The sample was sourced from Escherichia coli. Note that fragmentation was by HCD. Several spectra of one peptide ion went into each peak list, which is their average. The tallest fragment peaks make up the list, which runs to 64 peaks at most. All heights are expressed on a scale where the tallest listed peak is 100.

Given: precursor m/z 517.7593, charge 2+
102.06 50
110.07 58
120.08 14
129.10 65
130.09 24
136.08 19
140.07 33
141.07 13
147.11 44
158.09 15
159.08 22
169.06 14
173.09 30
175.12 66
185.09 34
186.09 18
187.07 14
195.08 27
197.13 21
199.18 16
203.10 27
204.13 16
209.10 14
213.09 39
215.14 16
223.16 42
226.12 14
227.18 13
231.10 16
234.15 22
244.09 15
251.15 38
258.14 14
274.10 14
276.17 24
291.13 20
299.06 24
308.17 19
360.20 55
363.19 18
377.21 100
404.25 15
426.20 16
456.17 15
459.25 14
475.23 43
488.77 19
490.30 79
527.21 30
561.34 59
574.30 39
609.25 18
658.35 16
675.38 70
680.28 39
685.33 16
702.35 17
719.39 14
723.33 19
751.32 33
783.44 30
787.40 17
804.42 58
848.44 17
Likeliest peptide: ETENALTTR
Estimated probability: 99%
Mods: none
Theoretical neutral mass: 1033.5040 Da
Bond coverage: 7 of 8
Labelled peaks:
- a1+, 102.06
- y1-NH3+, 158.09
- y1+, 175.12
- a2+, 203.10
- b2-H2O+, 213.09
- b2+, 231.10
- y2+, 276.17
- y3+, 377.21
- b4-H2O+, 456.17
- y4+, 490.30
- b5-H2O+, 527.21
- y5+, 561.34
- y6-NH3+, 658.35
- y6+, 675.38
- y7-NH3+, 787.40
- y7+, 804.42